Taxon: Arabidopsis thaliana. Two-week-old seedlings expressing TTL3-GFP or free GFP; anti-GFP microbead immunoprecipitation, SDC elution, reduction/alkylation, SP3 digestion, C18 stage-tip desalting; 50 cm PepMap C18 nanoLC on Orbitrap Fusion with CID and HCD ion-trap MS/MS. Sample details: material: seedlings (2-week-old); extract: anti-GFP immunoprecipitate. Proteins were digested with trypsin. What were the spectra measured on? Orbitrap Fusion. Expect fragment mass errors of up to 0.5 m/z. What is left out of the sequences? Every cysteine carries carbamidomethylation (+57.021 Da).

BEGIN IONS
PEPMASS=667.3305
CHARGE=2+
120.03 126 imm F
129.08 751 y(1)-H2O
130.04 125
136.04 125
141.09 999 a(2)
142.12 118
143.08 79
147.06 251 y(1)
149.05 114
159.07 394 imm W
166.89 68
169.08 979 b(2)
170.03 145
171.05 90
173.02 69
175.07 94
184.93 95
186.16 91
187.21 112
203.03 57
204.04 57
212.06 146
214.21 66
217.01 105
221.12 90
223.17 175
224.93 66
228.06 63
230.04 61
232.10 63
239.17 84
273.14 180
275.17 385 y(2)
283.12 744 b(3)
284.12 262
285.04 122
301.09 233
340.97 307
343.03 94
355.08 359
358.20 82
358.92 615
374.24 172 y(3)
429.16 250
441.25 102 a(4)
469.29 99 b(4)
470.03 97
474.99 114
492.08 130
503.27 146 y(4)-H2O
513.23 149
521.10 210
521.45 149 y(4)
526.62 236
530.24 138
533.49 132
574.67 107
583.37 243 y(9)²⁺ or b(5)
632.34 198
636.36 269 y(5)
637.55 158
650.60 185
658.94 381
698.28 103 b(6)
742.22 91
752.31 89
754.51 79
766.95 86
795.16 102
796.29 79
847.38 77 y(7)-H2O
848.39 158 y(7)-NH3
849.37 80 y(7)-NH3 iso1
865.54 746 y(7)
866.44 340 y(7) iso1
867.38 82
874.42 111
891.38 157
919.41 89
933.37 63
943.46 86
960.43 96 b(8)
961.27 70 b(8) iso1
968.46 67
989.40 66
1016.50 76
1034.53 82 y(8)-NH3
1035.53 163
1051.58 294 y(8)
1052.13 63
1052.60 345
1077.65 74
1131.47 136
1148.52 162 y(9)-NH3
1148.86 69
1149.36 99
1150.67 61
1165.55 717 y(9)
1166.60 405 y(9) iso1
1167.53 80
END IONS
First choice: (+26.02)-AANWNDDFVKK
Estimated probability: 85%
Competing matches: other - 15%
Calculated mass: 1332.6462 Da; Precursor error: +0.1 ppm